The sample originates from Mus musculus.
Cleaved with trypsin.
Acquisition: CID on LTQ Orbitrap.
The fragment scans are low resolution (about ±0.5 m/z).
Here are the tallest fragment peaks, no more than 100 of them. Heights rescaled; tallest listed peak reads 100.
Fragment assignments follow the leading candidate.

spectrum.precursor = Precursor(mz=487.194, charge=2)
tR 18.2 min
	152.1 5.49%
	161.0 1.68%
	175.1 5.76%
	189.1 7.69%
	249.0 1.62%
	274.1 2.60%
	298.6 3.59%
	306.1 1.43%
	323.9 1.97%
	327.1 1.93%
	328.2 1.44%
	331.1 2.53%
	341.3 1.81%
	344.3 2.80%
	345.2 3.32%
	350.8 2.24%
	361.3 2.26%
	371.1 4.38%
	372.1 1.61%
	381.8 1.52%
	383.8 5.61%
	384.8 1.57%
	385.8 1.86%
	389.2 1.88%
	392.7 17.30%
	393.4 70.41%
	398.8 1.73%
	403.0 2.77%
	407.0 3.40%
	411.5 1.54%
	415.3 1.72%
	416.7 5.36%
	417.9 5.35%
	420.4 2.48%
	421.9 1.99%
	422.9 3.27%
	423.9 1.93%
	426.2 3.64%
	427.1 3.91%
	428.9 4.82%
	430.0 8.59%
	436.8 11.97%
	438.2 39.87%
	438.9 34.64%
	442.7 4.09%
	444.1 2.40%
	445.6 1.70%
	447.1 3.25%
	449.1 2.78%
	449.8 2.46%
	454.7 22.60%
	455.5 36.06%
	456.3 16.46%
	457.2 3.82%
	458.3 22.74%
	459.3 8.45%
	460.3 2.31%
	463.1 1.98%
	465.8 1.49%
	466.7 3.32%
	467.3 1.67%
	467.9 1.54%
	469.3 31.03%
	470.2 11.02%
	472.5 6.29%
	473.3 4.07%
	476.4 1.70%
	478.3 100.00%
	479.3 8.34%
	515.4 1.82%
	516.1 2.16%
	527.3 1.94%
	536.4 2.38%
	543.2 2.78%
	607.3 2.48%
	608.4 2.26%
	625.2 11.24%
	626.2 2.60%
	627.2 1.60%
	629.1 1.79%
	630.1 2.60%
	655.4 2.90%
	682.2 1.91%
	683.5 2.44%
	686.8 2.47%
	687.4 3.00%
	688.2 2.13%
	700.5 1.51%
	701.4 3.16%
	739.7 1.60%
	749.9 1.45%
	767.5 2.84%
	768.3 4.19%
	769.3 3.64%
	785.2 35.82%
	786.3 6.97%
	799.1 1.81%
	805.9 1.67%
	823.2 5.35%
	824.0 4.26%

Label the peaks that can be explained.
478.3 precursor-H2O++; 393.4 y6++; 438.2 precursor-H3PO4++; 785.2 y6; 458.3 y4; 436.8 y7++; 625.2 y5; 459.3 y4 isotope; 189.1 b2; 786.3 y6 isotope; 175.1 y1; 768.3 y6-NH3; 274.1 y2; 626.2 y5 isotope; 331.1 b3-H2O; 607.3 y5-H2O; 361.3 y3; 516.1 b4; 527.3 y5-H3PO4

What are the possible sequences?
TSC[Carbamidomethyl]S[Phospho]PSVR
Certainty: 99%

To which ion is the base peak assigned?
The ion at m/z 478.3 is precursor-H2O++, corresponding to the whole peptide after loss of water.

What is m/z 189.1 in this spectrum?
m/z 189.1 corresponds to b2, i.e. the first 2 residues (TS), charge 1+.